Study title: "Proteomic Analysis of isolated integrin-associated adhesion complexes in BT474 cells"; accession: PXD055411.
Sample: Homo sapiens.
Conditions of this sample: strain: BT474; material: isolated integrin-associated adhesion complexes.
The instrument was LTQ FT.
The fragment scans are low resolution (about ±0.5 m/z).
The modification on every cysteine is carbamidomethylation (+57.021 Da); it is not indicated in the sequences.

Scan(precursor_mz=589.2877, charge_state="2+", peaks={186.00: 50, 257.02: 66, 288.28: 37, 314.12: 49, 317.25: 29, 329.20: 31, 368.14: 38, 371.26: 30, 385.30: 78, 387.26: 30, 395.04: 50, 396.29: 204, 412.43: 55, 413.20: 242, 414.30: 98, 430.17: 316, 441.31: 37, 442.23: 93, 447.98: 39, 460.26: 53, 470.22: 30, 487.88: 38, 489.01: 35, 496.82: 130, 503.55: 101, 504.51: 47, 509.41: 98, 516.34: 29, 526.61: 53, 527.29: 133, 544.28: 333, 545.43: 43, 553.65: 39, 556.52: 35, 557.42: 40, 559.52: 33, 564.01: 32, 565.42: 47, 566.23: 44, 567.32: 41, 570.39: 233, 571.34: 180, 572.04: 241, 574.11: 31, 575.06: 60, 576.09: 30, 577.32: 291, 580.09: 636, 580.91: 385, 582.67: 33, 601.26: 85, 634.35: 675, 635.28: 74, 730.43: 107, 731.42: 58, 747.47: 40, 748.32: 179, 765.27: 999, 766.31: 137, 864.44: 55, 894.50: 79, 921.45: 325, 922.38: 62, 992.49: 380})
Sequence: GQAGVMGFP(ox)GPK(ox)
Estimated probability: 75%
Other candidates: GQAGVMGFPGP(ox)K(ox), probability 25%
Localization is not certain.
Protein: Collagen alpha-1(I) chain (COL1A1, P02452)
Neutral mass: 1176.561 Da
Marked peaks (top candidate): [(765.27, "y(7)"), (634.35, "y(6)"), (580.09, "parent-H2O^2"), (992.49, "y(10)"), (544.28, "b(6)"), (921.45, "y(9)"), (430.17, "y(4)"), (577.32, "y(5)"), (413.20, "b(5)"), (396.29, "b(5)-NH3"), (748.32, "b(8)"), (766.31, "y(7) iso1"), (527.29, "b(6)-NH3"), (496.82, "y(10)^2"), (730.43, "b(8)-H2O"), (601.26, "b(7)"), (385.30, "a(5)"), (635.28, "y(6) iso1"), (257.02, "b(3)"), (922.38, "y(9) iso1"), (864.44, "y(8)"), (186.00, "b(2)"), (314.12, "b(4)"), (545.43, "b(6) iso1"), (317.25, "y(3)")]